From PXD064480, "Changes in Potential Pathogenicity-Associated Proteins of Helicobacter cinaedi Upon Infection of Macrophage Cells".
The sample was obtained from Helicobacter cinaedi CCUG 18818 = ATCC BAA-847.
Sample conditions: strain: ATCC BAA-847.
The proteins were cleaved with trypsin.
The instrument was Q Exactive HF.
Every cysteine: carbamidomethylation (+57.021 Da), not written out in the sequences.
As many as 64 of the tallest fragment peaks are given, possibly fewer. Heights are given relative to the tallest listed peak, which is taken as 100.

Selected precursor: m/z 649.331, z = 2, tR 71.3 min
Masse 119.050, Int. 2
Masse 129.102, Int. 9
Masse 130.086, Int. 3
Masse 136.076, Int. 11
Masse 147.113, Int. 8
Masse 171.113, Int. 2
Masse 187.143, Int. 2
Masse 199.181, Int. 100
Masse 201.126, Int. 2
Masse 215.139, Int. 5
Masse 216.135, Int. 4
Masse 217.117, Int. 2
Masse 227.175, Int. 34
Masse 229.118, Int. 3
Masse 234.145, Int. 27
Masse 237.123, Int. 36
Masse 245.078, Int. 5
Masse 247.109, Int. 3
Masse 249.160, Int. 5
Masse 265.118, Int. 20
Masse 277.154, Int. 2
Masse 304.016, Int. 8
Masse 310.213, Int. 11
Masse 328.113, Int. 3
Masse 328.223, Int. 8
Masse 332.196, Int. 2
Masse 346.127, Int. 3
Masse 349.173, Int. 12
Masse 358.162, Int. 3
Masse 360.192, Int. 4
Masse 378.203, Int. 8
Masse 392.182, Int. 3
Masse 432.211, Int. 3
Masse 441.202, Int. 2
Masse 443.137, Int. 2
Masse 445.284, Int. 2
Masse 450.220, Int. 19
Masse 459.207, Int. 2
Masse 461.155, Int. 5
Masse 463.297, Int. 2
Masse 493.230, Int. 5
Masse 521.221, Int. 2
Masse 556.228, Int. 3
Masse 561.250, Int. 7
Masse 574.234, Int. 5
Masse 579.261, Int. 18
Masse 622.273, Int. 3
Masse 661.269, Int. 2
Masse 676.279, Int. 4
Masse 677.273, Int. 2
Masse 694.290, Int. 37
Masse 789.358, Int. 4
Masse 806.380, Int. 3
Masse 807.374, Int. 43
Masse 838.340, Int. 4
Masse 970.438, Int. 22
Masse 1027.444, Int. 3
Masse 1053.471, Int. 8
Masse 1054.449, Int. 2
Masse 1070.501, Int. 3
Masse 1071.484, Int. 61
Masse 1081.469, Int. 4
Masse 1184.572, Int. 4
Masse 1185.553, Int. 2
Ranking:
1. LITYLN(deam)ETDSK - 0.99
Modified residues: deamidation on N6
Calculated monoisotopic mass: 1296.6449 Da
Bond coverage: 10 of 10
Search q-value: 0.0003
Source protein: Ferritin (ftnA, A0AAI8QI55)
Residues: 57-67
Organism: Helicobacter cinaedi
Measured neutral mass: 1296.647 Da
Order not shown by the fragments: none
Ion assignments: y1-H2O+ = 129.102 | y1-NH3+ = 130.086 | imm Y = 136.076 | y1+ = 147.113 | IT-CO internal = 187.143 | a2+ = 199.181 | LN(deam)-CO internal = 201.126 | IT internal = 215.139 | y2-H2O+ = 216.135 | y2-NH3+ = 217.117 | b2+ = 227.175 | LN(deam) internal = 229.118 | y2+ = 234.145 | TY-CO internal = 237.123 | N(deam)E internal = 245.078 | TY-H2O internal = 247.109 | YL-CO internal = 249.160 | TY internal = 265.118 | YL internal = 277.154 | b3-H2O+ = 310.213 | N(deam)ET-H2O internal = 328.113 | b3+ = 328.223 | N(deam)ET internal = 346.127 | y3+ = 349.173 | LN(deam)E internal = 358.162 | ITY-H2O internal = 360.192 | ITY internal = 378.203 | YLN(deam) internal = 392.182 | y4-H2O+ = 432.211 | y4+ = 450.220 | LN(deam)ET internal = 459.207 | N(deam)ETD internal = 461.155 | TYLN(deam) internal = 493.230 | y5-H2O+ = 561.250 | y5+ = 579.261 | y6-H2O+ = 676.279 | y6+ = 694.290 | y7-H2O+ = 789.358 | y7+ = 807.374 | y8+ = 970.438 | y9-H2O+ = 1053.471 | y9-NH3+ = 1054.449 | y9+ = 1071.484 | y10+ = 1184.572